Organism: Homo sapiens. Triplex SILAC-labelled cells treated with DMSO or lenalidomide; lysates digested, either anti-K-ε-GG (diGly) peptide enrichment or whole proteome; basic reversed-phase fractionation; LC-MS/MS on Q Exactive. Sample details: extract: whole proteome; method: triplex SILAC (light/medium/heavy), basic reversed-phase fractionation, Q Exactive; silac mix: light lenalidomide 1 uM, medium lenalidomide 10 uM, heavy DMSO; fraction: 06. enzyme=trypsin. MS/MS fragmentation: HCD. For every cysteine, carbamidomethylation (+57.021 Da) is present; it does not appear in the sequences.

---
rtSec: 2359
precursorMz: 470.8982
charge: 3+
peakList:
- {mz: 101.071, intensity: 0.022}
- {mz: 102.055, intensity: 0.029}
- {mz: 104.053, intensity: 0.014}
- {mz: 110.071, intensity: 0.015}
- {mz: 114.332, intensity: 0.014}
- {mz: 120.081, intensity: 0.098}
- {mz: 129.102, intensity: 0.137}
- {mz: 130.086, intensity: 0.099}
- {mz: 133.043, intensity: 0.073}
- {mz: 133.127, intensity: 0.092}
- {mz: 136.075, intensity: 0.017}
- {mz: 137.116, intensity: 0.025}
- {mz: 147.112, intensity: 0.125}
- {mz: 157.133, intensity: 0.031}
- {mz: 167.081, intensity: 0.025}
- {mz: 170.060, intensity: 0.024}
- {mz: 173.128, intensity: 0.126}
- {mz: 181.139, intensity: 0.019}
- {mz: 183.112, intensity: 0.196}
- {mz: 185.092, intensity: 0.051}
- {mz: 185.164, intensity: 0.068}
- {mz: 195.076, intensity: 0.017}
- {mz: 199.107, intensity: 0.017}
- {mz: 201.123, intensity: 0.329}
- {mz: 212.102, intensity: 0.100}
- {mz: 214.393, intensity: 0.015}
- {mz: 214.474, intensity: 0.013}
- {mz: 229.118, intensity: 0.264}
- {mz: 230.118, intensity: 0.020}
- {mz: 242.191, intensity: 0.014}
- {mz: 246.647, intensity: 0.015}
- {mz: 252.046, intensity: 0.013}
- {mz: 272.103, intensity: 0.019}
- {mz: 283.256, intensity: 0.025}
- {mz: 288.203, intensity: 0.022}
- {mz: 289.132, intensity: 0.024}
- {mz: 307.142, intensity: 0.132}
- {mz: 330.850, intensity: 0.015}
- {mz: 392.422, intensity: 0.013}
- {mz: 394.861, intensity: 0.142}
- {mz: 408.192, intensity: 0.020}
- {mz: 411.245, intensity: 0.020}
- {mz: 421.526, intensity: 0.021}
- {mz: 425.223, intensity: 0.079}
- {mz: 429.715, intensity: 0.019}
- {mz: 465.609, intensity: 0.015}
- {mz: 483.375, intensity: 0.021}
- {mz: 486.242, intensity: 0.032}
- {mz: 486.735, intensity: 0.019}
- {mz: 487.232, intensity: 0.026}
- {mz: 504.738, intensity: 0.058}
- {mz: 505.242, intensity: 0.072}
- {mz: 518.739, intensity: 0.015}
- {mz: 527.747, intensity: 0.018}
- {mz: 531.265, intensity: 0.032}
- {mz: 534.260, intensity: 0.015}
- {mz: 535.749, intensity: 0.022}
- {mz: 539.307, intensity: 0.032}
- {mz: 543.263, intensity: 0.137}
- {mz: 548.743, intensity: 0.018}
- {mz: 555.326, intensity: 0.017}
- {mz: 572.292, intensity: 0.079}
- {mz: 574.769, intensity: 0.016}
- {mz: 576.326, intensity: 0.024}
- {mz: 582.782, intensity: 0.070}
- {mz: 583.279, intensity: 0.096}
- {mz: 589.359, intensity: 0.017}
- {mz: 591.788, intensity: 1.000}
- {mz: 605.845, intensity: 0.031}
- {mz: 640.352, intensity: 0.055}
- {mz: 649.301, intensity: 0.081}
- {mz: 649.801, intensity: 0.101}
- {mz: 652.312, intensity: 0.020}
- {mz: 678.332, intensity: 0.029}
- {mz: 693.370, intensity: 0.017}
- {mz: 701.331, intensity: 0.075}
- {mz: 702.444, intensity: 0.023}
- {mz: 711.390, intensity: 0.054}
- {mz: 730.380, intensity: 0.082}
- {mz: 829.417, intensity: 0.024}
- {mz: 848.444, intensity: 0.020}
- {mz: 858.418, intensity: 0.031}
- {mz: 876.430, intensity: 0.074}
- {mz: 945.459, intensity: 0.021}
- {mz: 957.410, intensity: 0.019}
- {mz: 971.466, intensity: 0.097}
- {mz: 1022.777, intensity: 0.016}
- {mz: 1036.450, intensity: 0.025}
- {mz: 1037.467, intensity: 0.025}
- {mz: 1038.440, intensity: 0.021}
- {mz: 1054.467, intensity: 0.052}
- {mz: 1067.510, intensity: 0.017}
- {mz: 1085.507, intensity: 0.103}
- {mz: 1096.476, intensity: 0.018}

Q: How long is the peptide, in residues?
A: Number of residues: 11.

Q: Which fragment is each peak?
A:
ion	m/z
imm F	120.081
y1-H2O	129.102
y1-NH3	130.086
imm C(cam)	133.043
imm Y	136.075
y1	147.112
int(PT)	199.107
a2	201.123
int(PN)	212.102
b2	229.118
y2-H2O	289.132
y2	307.142
y9+++	394.861
y3	408.192
y7++	486.242
y4-H2O	487.232
y4	505.242
int(PNYR)	531.265
y8-H2O++	534.260
y8++	543.263
y9-H2O++	582.782
y9-NH3++	583.279
y9++	591.788
y10++	649.301
y10++ isotope	649.801
y5	652.312
int(PNYRF)	678.332
y7	971.466
y8-H2O	1067.510
y8	1085.507

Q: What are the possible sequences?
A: IDPNYRFPTCK
Estimated probability: 0.99